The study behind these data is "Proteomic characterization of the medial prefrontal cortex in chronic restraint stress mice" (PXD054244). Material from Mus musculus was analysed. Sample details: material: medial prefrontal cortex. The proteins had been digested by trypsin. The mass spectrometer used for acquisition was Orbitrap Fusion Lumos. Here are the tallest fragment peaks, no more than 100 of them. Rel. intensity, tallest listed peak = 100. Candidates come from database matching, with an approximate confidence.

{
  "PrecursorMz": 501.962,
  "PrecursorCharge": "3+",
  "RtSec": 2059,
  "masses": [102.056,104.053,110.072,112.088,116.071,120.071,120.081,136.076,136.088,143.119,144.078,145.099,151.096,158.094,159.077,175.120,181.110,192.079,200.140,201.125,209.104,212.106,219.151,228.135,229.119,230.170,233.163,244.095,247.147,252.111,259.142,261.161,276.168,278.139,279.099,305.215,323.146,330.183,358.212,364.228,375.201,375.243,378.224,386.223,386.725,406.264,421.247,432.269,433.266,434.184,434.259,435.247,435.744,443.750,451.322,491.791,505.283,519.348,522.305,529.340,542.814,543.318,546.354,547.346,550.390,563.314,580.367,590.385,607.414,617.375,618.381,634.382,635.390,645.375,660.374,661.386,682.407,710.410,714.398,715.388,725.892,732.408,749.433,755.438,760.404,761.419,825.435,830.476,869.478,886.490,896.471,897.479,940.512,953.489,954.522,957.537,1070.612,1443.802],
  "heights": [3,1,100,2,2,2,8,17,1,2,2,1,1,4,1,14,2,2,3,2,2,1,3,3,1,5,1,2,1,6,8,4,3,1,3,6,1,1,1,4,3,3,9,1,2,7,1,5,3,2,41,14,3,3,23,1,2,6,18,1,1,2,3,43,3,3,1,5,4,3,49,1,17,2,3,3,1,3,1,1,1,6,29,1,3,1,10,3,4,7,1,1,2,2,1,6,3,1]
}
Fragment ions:
110.072 immonium H
618.381 b3
547.346 b2
434.259 b1
749.433 y6
522.305 y4
635.390 y5
435.247 b5++
175.120 y1
378.224 b4++
120.081 immonium F
259.142 y2-NH3
406.264 a1
886.490 y7
957.537 y8
519.348 a2
252.111 int. HN
732.408 y6-NH3
305.215 tag ion
590.385 a3
158.094 y1-NH3
869.478 b5
261.161 int. LF
276.168 y2
228.135 int. NL
443.750 y7++
617.375 y5-H2O
102.056 immonium E
1070.612 y9
200.140 int. NL-CO
219.151 int. FV-CO
209.104 int. AH
201.125 int. VT
181.110 int. AH-CO
112.088 immonium R-NH3
505.283 y4-NH3
940.512 y8-NH3
529.340 b2-H2O
247.147 int. FV
755.438 b4
358.212 y3-NH3
323.146 int. AHN
491.791 b6++
Putative peptide: (tmtpro)-EIAHNLFVTR (prob. 99%)
Monoisotopic mass: 1502.8530 Da; Share of listed intensity explained: 74%; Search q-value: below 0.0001; Precursor neutral mass: 1502.864 Da; Order not fixed by the main ion series: F7-V8